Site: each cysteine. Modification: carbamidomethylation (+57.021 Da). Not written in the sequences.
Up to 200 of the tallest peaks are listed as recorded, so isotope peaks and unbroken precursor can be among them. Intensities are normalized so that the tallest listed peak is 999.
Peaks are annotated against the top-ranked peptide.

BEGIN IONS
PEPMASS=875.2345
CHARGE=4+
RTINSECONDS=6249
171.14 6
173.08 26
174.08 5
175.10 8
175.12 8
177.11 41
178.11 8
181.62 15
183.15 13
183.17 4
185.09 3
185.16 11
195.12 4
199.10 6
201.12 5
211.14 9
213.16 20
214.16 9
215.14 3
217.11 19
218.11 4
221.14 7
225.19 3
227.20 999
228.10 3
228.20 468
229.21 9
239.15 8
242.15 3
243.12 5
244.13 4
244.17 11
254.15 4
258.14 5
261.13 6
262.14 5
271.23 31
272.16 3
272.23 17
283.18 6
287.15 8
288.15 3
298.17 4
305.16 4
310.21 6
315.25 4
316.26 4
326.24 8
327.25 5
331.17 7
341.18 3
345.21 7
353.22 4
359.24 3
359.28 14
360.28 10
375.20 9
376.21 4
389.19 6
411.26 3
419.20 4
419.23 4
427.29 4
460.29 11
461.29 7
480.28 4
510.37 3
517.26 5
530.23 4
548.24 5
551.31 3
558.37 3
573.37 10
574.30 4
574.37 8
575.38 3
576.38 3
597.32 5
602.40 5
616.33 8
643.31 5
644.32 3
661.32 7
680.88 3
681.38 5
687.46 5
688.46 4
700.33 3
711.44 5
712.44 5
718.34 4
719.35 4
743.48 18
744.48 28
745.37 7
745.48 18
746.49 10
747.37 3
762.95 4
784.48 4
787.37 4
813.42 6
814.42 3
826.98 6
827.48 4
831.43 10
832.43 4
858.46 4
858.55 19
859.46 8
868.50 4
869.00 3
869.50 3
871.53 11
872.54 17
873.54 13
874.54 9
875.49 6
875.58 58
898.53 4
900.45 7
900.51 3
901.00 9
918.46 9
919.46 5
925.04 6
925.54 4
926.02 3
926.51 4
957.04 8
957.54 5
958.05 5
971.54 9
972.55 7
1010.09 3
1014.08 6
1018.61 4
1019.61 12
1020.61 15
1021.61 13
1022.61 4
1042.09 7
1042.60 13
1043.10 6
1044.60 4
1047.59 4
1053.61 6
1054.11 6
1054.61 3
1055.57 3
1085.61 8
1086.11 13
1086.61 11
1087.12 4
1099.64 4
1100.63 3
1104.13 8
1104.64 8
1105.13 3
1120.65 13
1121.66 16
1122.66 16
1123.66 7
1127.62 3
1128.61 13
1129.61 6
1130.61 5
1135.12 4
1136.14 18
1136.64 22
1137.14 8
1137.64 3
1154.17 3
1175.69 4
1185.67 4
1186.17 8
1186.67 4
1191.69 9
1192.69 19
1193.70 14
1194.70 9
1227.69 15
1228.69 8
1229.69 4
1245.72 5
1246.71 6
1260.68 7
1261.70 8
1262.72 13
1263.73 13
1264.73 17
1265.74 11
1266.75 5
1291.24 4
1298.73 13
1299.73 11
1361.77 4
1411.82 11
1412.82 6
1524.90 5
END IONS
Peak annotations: y2 = 244.17; y3 = 345.21; y5 = 517.26; y6 = 616.33; y7 = 745.37; y8 = 858.46; y9 = 971.54; y10 = 1099.64; y12 = 1227.69; y13 = 1298.73; y14 = 1411.82; y15 = 1524.90; y15^2 = 762.95; y16^2 = 826.98; y18^2 = 957.04; y20^2 = 1042.09; y21^2 = 1085.61; y22^2 = 1136.14; y23^2 = 1185.67; b3 = 272.16; b4 = 419.20; b5 = 548.24; b6 = 661.32; b7 = 718.34; b8 = 831.43; b9 = 918.46; b11 = 1128.61; y18-CH4SO^2 = 925.04; y20-CH4SO^2 = 1010.09; y21-CH4SO^2 = 1053.61; y22-CH4SO^2 = 1104.13; y22-NH3^2 = 1127.62; b3-H2O = 254.15; b5-H2O = 530.23; b6-CH4SO = 597.32; b6-H2O = 643.31; b7-H2O = 700.33; b8-H2O = 813.42; b9-H2O = 900.45; b6-H2O+i = 644.32; b8-H2O+i = 814.42; y16^2+i = 827.48; b8+i = 832.43; b9+i = 919.46; y18-CH4SO^2+i = 925.54; y18^2+i = 957.54; y18^2+2i = 958.05; y9+i = 972.55; y20^2+i = 1042.60; y20^2+2i = 1043.10; y21-CH4SO^2+i = 1054.11; y21-CH4SO^2+2i = 1054.61; y21^2+i = 1086.11; y21^2+2i = 1086.61; y21^2+3i = 1087.12; y22-CH4SO^2+i = 1104.64; y22-CH4SO^2+2i = 1105.13; b11+i = 1129.61; b11+2i = 1130.61; y22^2+i = 1136.64; y22^2+2i = 1137.14; y22^2+3i = 1137.64; y23^2+i = 1186.17; y23^2+2i = 1186.67; y12+i = 1228.69; y13+i = 1299.73; y14+i = 1412.82
Possible sequences:
1. GTLM[Oxidation]ELGISPIVTSGLIM[Oxidation]QLLAGAKIIEVGDTPK - 0.60

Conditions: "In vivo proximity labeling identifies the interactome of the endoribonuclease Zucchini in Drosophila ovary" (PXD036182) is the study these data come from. In terms of species, the sample is from Drosophila melanogaster. Ovaries lysed in SDS, acetone precipitated, urea denatured, reduced, alkylated, trypsin digested; biotinylated peptides enriched on streptavidin beads and eluted with acetonitrile/TFA; label-free LC-MS/MS on Orbitrap Eclipse. Recorded for this sample: material: ovary; extract: streptavidin-enriched biotinylated peptides. Proteins were digested with trypsin. Fragmentation: HCD; instrument: Orbitrap Eclipse.